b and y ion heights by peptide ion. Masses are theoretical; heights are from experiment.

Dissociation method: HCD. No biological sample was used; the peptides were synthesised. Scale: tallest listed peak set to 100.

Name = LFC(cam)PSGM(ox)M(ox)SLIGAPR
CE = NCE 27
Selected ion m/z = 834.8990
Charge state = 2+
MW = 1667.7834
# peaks
m/z: 175.119 | I: 2 (y1)
m/z: 261.160 | I: 20 (b2)
m/z: 272.172 | I: 22 (y2)
m/z: 343.209 | I: 5 (y3)
m/z: 400.230 | I: 33 (y4)
m/z: 421.190 | I: 37 (b3)
m/z: 513.314 | I: 12 (y5)
m/z: 576.281 | I: 3 (y11++)
m/z: 624.807 | I: 91 (y12++)
m/z: 626.398 | I: 3 (y6)
m/z: 704.823 | I: 100 (y13++)
m/z: 713.430 | I: 5 (y7)
m/z: 778.357 | I: 3 (y14++)
m/z: 809.332 | I: 1 (b7)
m/z: 860.466 | I: 6 (y8)
m/z: 1007.501 | I: 3 (y9)
m/z: 1064.523 | I: 8 (y10)
m/z: 1151.555 | I: 7 (y11)
m/z: 1156.484 | I: 2 (b10)
m/z: 1248.608 | I: 73 (y12)
m/z: 1269.568 | I: 3 (b11)
m/z: 1397.626 | I: 2 (b13)
m/z: 1408.638 | I: 7 (y13)
END

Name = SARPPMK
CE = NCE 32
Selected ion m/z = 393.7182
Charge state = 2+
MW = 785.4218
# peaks
m/z: 147.113 | I: 63 (y1)
m/z: 159.076 | I: 13 (b2)
m/z: 206.619 | I: 42 (b4++)
m/z: 255.145 | I: 23 (b5++)
m/z: 278.153 | I: 6 (y2)
m/z: 315.178 | I: 100 (b3)
m/z: 350.202 | I: 4 (y6++)
m/z: 375.206 | I: 9 (y3)
m/z: 412.230 | I: 65 (b4)
m/z: 472.259 | I: 22 (y4)
m/z: 628.360 | I: 19 (y5)
m/z: 640.324 | I: 71 (b6)
m/z: 699.397 | I: 12 (y6)
END

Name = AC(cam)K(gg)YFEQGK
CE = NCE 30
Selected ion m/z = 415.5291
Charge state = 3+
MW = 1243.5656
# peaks
m/z: 147.113 | I: 44 (y1)
m/z: 204.134 | I: 52 (y2)
m/z: 232.075 | I: 43 (b2)
m/z: 237.610 | I: 4 (b3++)
m/z: 304.656 | I: 5 (y5++)
m/z: 332.193 | I: 44 (y3)
m/z: 461.235 | I: 73 (y4)
m/z: 474.213 | I: 20 (b3)
m/z: 608.304 | I: 100 (y5)
m/z: 637.276 | I: 6 (b4)
m/z: 771.367 | I: 60 (y6)
END

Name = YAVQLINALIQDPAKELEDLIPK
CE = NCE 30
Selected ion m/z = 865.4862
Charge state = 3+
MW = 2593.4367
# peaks
m/z: 147.113 | I: 6 (y1)
m/z: 235.108 | I: 55 (b2)
m/z: 244.166 | I: 100 (y2)
m/z: 334.176 | I: 12 (b3)
m/z: 357.250 | I: 5 (y3)
m/z: 462.235 | I: 10 (b4)
m/z: 470.334 | I: 4 (y4)
m/z: 575.319 | I: 11 (b5)
m/z: 585.361 | I: 2 (y5)
m/z: 626.861 | I: 5 (y11++)
m/z: 684.374 | I: 2 (y12++)
m/z: 688.403 | I: 2 (b6)
m/z: 804.946 | I: 7 (y14++)
m/z: 827.487 | I: 2 (y7)
m/z: 861.488 | I: 7 (y15++)
m/z: 873.483 | I: 2 (b8)
m/z: 897.006 | I: 9 (y16++)
m/z: 954.028 | I: 21 (y17++)
m/z: 956.530 | I: 2 (y8)
m/z: 1010.570 | I: 24 (y18++)
m/z: 1067.112 | I: 16 (y19++)
m/z: 1131.141 | I: 9 (y20++)
m/z: 1180.675 | I: 2 (y21++)
m/z: 1367.742 | I: 3 (y12)
m/z: 1495.800 | I: 3 (y13)
m/z: 1608.884 | I: 3 (y14)
END

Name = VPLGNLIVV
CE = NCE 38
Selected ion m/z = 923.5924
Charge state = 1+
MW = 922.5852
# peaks
m/z: 197.128 | I: 67 (b2)
m/z: 217.155 | I: 7 (y2)
m/z: 310.213 | I: 20 (b3)
m/z: 367.234 | I: 33 (b4)
m/z: 481.277 | I: 100 (b5)
m/z: 594.361 | I: 80 (b6)
m/z: 707.445 | I: 13 (b7)
m/z: 806.513 | I: 1 (b8)
m/z: 824.524 | I: 1 (y8)
END

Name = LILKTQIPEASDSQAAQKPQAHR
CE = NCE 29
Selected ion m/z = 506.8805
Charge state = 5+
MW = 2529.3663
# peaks
m/z: 175.119 | I: 13 (y1)
m/z: 227.175 | I: 23 (b2)
m/z: 304.667 | I: 5 (y5++)
m/z: 312.178 | I: 4 (y2)
m/z: 312.510 | I: 3 (y8+++)
m/z: 336.190 | I: 4 (y9+++)
m/z: 340.259 | I: 3 (b3)
m/z: 349.234 | I: 3 (b6++)
m/z: 368.714 | I: 12 (y6++)
m/z: 383.215 | I: 5 (y3)
m/z: 407.886 | I: 2 (y11+++)
m/z: 432.744 | I: 13 (y7++)
m/z: 468.262 | I: 45 (y8++)
m/z: 468.354 | I: 2 (b4)
m/z: 475.239 | I: 2 (y13+++)
m/z: 503.781 | I: 100 (y9++)
m/z: 511.274 | I: 4 (y4)
m/z: 518.824 | I: 3 (b9++)
m/z: 554.342 | I: 2 (b10++)
m/z: 567.810 | I: 11 (y10++)
m/z: 574.284 | I: 36 (y16+++)
m/z: 608.326 | I: 96 (y5)
m/z: 611.326 | I: 17 (y11++)
m/z: 668.839 | I: 9 (y12++)
m/z: 697.461 | I: 34 (b6)
m/z: 712.355 | I: 10 (y13++)
m/z: 736.421 | I: 15 (y6)
m/z: 747.874 | I: 20 (y14++)
m/z: 810.545 | I: 28 (b7)
m/z: 812.395 | I: 10 (y15++)
m/z: 860.922 | I: 4 (y16++)
m/z: 864.480 | I: 5 (y7)
m/z: 935.517 | I: 5 (y8)
m/z: 1006.554 | I: 3 (y9)
m/z: 1036.640 | I: 2 (b9)
END

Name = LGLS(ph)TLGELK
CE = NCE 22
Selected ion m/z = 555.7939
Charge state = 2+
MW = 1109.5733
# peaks
m/z: 147.113 | I: 37 (y1)
m/z: 171.113 | I: 35 (b2)
m/z: 260.197 | I: 100 (y2)
m/z: 284.197 | I: 37 (b3)
m/z: 389.239 | I: 12 (y3)
m/z: 446.261 | I: 65 (y4)
m/z: 451.195 | I: 9 (b4)
m/z: 470.741 | I: 83 (y8++)
m/z: 499.252 | I: 39 (y9++)
m/z: 552.243 | I: 5 (b5)
m/z: 559.345 | I: 43 (y5)
m/z: 660.393 | I: 51 (y6)
m/z: 665.327 | I: 9 (b6)
m/z: 722.348 | I: 4 (b7)
m/z: 827.391 | I: 76 (y7)
m/z: 851.391 | I: 20 (b8)
m/z: 940.475 | I: 23 (y8)
m/z: 964.475 | I: 13 (b9)
m/z: 997.497 | I: 88 (y9)
END

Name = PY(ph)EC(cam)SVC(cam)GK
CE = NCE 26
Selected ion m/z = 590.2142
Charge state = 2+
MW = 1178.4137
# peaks
m/z: 147.113 | I: 39 (y1)
m/z: 204.134 | I: 72 (y2)
m/z: 341.090 | I: 69 (b2)
m/z: 364.165 | I: 100 (y3)
m/z: 463.233 | I: 7 (y4)
m/z: 470.132 | I: 49 (b3)
m/z: 550.265 | I: 26 (y5)
m/z: 630.163 | I: 31 (b4)
m/z: 710.296 | I: 30 (y6)
m/z: 717.195 | I: 27 (b5)
m/z: 816.263 | I: 27 (b6)
m/z: 839.339 | I: 62 (y7)
m/z: 976.294 | I: 22 (b7)
m/z: 1082.368 | I: 53 (y8)
END

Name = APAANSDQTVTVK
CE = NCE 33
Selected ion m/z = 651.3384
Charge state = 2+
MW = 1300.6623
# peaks
m/z: 147.113 | I: 23 (y1)
m/z: 169.097 | I: 85 (b2)
m/z: 240.134 | I: 79 (b3)
m/z: 246.181 | I: 15 (y2)
m/z: 311.171 | I: 27 (b4)
m/z: 347.229 | I: 41 (y3)
m/z: 425.214 | I: 10 (b5)
m/z: 446.297 | I: 11 (y4)
m/z: 512.246 | I: 2 (b6)
m/z: 547.345 | I: 12 (y5)
m/z: 615.820 | I: 100 (y12++)
m/z: 627.273 | I: 8 (b7)
m/z: 675.404 | I: 17 (y6)
m/z: 755.332 | I: 4 (b8)
m/z: 790.430 | I: 17 (y7)
m/z: 856.380 | I: 7 (b9)
m/z: 877.463 | I: 36 (y8)
m/z: 955.448 | I: 4 (b10)
m/z: 991.505 | I: 54 (y9)
m/z: 1056.496 | I: 3 (b11)
m/z: 1062.543 | I: 62 (y10)
m/z: 1133.580 | I: 58 (y11)
m/z: 1230.632 | I: 3 (y12)
END

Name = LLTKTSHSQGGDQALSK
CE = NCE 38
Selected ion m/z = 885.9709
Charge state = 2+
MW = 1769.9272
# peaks
m/z: 147.113 | I: 53 (y1)
m/z: 227.175 | I: 82 (b2)
m/z: 234.145 | I: 100 (y2)
m/z: 328.223 | I: 16 (b3)
m/z: 347.229 | I: 42 (y3)
m/z: 418.266 | I: 21 (y4)
m/z: 546.325 | I: 18 (y5)
m/z: 557.366 | I: 16 (b5)
m/z: 613.312 | I: 21 (b12++)
m/z: 677.341 | I: 21 (b13++)
m/z: 712.860 | I: 16 (b14++)
m/z: 772.887 | I: 13 (y15++)
m/z: 775.394 | I: 18 (y8)
m/z: 781.457 | I: 16 (b7)
m/z: 990.485 | I: 53 (y10)
m/z: 1127.544 | I: 47 (y11)
m/z: 1214.576 | I: 42 (y12)
m/z: 1315.624 | I: 18 (y13)
END

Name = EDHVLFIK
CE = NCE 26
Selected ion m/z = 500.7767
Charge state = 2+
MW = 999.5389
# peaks
m/z: 147.113 | I: 100 (y1)
m/z: 245.077 | I: 6 (b2)
m/z: 260.197 | I: 42 (y2)
m/z: 371.182 | I: 6 (b6++)
m/z: 378.742 | I: 100 (y6++)
m/z: 382.136 | I: 36 (b3)
m/z: 407.265 | I: 33 (y3)
m/z: 436.255 | I: 33 (y7++)
m/z: 481.204 | I: 28 (b4)
m/z: 520.349 | I: 44 (y4)
m/z: 594.288 | I: 36 (b5)
m/z: 619.418 | I: 39 (y5)
m/z: 741.357 | I: 67 (b6)
m/z: 756.477 | I: 14 (y6)
m/z: 854.441 | I: 28 (b7)
END

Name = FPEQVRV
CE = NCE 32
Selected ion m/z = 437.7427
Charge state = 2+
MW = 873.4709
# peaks
m/z: 118.086 | I: 1 (y1)
m/z: 245.128 | I: 5 (b2)
m/z: 274.187 | I: 7 (y2)
m/z: 364.208 | I: 100 (y6++)
m/z: 373.256 | I: 10 (y3)
m/z: 374.171 | I: 1 (b3)
m/z: 501.314 | I: 46 (y4)
m/z: 630.357 | I: 86 (y5)
m/z: 727.410 | I: 54 (y6)
END

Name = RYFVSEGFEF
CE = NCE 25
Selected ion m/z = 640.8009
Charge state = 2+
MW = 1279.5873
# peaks
m/z: 166.086 | I: 53 (y1)
m/z: 295.129 | I: 16 (y2)
m/z: 391.695 | I: 3 (b6++)
m/z: 420.206 | I: 14 (b7++)
m/z: 442.197 | I: 3 (y3)
m/z: 467.240 | I: 4 (b3)
m/z: 493.740 | I: 4 (b8++)
m/z: 499.219 | I: 2 (y4)
m/z: 558.261 | I: 10 (b9++)
m/z: 566.309 | I: 29 (b4)
m/z: 653.341 | I: 13 (b5)
m/z: 715.293 | I: 4 (y6)
m/z: 782.383 | I: 26 (b6)
m/z: 814.362 | I: 2 (y7)
m/z: 839.405 | I: 61 (b7)
m/z: 986.473 | I: 100 (b8)
m/z: 1115.516 | I: 71 (b9)
END

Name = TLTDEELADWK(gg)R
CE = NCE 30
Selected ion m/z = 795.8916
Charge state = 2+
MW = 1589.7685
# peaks
m/z: 175.119 | I: 21 (y1)
m/z: 215.139 | I: 52 (b2)
m/z: 316.187 | I: 10 (b3)
m/z: 417.257 | I: 12 (y2)
m/z: 431.214 | I: 10 (b4)
m/z: 560.256 | I: 8 (b5)
m/z: 603.336 | I: 49 (y3)
m/z: 688.826 | I: 18 (y10++)
m/z: 689.299 | I: 13 (b6)
m/z: 718.363 | I: 56 (y4)
m/z: 789.400 | I: 100 (y5)
m/z: 802.383 | I: 4 (b7)
m/z: 902.484 | I: 74 (y6)
m/z: 1031.527 | I: 49 (y7)
m/z: 1160.569 | I: 28 (y8)
m/z: 1275.596 | I: 32 (y9)
m/z: 1376.644 | I: 51 (y10)
END